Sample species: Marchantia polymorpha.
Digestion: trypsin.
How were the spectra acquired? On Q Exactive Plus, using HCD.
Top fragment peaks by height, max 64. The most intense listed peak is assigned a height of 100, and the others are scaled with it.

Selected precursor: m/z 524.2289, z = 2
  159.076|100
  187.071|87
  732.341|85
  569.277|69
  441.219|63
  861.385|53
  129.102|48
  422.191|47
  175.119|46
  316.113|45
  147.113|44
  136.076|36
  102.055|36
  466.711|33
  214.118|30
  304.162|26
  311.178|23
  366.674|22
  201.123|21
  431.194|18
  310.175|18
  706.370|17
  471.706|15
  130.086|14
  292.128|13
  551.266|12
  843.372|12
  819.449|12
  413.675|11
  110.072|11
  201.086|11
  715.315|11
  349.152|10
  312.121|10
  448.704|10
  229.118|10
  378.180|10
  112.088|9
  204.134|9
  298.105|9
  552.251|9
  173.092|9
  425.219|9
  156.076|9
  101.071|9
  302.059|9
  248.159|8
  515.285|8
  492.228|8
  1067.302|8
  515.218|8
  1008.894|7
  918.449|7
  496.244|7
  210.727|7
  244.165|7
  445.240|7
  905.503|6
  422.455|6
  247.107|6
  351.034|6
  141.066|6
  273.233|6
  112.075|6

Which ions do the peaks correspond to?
{"Imm-Q": 101.071, "Imm-E": 102.055, "Imm-H": 110.072, "Imm-R-NH3": 112.088, "Imm-Y": 136.076, "a2": 159.076, "internal-AE-CO": 173.092, "y1": 175.119, "b2": 187.071, "internal-AE": 201.086, "internal-YQ": 292.128, "b3-H2O": 298.105, "y2": 304.162, "b3": 316.113, "y5²⁺": 366.674, "y6-H2O²⁺": 422.191, "y6²⁺": 431.194, "y3": 441.219, "y7²⁺": 466.711, "p-H2O²⁺": 515.218, "y4-H2O": 551.266, "y4-NH3": 552.251, "y4": 569.277, "y5-NH3": 715.315, "y5": 732.341, "y6-H2O": 843.372, "y6": 861.385}

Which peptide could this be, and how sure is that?
DAEYQHER, probability 99%

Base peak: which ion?
The peak at m/z 159.076 comes from a2, that is, the first 2 residues (DA), charge 1+, minus CO.

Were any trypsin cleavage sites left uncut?
Zero missed sites.